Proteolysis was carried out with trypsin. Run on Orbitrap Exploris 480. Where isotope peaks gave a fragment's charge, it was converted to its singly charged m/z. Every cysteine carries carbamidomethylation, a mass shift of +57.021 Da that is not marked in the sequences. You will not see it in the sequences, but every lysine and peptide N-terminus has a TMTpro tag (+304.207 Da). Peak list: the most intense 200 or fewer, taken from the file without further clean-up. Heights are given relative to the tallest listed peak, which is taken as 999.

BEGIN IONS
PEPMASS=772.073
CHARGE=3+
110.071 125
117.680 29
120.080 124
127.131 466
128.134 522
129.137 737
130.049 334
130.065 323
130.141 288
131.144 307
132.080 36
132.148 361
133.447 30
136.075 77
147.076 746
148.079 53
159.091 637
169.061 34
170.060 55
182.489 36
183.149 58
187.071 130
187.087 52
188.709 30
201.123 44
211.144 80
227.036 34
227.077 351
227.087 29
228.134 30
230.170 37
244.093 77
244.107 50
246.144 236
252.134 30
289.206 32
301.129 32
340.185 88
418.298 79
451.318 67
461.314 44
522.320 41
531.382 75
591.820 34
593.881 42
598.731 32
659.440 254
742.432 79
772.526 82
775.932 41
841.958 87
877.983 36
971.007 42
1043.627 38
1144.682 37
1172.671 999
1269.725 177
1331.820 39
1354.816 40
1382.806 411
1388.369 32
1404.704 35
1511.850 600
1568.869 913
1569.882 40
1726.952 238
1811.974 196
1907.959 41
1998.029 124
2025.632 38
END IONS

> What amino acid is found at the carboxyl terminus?
It is glutamine (Q).

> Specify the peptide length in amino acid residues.
18 residues.

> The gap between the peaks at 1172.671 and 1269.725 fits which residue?
They sit 97.054 apart, and that matches proline (P) (residue mass 97.053).

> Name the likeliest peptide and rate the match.
1) RPSLWVEPLEGWGEGAVQ [0.99]

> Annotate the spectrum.
147.08 (y1), 246.14 (y2), 461.31 (b1), 1043.63 (b6), 522.32 (b6 2+), 1172.67 (b7), 1269.73 (b8), 1382.81 (b9), 1511.85 (b10), 1568.87 (b11), 877.98 (b12 2+), 1811.97 (b13), 971.01 (b14 2+), 1998.03 (b15), 228.13 (y2-H2O), 775.93 (b11-H2O 2+), 1144.68 (a7), 1354.82 (a9), 169.06 (internal EG-H2O), 183.15 (internal PL-CO), 187.07 (internal EG), 201.12 (internal SL), 211.14 (internal PL), 244.09 (internal GEG), 244.11 (internal GW), 301.13 (internal GWG), 340.19 (internal EPL), 159.09 (W immonium), 127.13 (reporter ion), 128.13 (reporter ion), 129.14 (reporter ion), 130.14 (reporter ion), 131.14 (reporter ion), 132.15 (reporter ion), 148.08 (y1 iso1), 1569.88 (b11 iso1)

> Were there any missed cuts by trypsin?
None present.

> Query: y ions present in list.
y1 and y2.

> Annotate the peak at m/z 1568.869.
It is b11 at m/z 1568.869: the first 11 residues (RPSLWVEPLEG), charge 1+.